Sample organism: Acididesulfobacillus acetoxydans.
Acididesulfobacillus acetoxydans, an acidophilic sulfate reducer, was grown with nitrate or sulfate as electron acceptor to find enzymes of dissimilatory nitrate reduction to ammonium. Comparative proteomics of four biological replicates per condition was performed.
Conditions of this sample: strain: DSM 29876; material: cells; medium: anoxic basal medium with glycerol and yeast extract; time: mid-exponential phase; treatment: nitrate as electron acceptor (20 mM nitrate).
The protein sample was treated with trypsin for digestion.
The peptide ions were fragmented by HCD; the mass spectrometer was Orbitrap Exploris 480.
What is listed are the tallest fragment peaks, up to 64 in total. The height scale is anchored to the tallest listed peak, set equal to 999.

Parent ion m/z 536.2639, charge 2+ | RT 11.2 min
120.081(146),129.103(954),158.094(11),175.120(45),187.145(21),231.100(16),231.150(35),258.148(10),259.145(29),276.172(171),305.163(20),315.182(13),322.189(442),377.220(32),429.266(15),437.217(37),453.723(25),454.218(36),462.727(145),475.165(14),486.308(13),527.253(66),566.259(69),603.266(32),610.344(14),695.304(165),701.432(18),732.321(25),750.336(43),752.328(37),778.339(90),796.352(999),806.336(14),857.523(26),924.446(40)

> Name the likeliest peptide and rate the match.
FKTEEDFR - 99%

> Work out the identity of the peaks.
796.352 y6 | 322.189 y2 | 276.172 b2 | 695.304 y5 | 120.081 imm F | 462.727 y7^2 | 778.339 y6-18 | 566.259 y4 | 527.253 precursor-18^2 | 175.120 y1 | 750.336 b6 | 924.446 y7 | 437.217 y3 | 454.218 y7-17^2 | 377.220 b3 | 259.145 b2-17 | 453.723 y7-18^2 | 732.321 b6-18 | 305.163 y2-17 | 231.100 TE internal | 158.094 y1-17

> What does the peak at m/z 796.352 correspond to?
The ion y6 gives the peak at m/z 796.352; it corresponds to the last 6 residues (TEEDFR), charge 1+.

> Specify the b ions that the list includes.
b2, b3 and b6.

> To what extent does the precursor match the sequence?
A theoretical m/z of 536.2589 puts the error at +9.3 ppm.

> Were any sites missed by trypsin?
Yes, 1: after K2.